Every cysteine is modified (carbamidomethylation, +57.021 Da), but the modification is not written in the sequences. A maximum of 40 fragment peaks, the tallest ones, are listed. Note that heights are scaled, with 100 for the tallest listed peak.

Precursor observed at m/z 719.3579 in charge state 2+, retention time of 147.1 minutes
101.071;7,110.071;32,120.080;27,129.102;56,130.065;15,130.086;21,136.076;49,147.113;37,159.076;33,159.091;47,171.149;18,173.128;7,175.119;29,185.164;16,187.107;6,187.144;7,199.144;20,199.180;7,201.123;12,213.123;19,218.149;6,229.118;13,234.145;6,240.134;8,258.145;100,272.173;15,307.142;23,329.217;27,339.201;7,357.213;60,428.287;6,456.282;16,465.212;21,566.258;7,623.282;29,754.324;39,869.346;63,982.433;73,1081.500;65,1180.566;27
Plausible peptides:
#1 TGVVVIDMGTGTCK 99%
PTMs: only the fixed ones; Formula: C59H104N16O21S2; Monoisotopic mass: 1436.7003 Da; Precursor mass error: +0.6 ppm
Peak annotations: 258.145 [b3], 982.433 [y9], 1081.500 [y10], 869.346 [y8], 357.213 [b4], 129.102 [y1-H2O], 754.324 [y7], 147.113 [y1], 159.076 [b2], 623.282 [y6], 1180.566 [y11], 329.217 [a4], 307.142 [y2], 465.212 [y4], 130.086 [y1-NH3], 199.144 [int. VV], 171.149 [int. VV-CO], 456.282 [b5], 229.118 [int. ID], 201.123 [int. ID-CO], 240.134 [b3-H2O], 339.201 [b4-H2O], 566.258 [y5], 428.287 [a5]

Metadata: The specimen is from Homo sapiens. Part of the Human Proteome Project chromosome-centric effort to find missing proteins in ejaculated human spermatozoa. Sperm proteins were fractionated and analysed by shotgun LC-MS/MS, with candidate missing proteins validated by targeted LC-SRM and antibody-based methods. The sample: material: ejaculated spermatozoa. MS/MS fragmentation: HCD.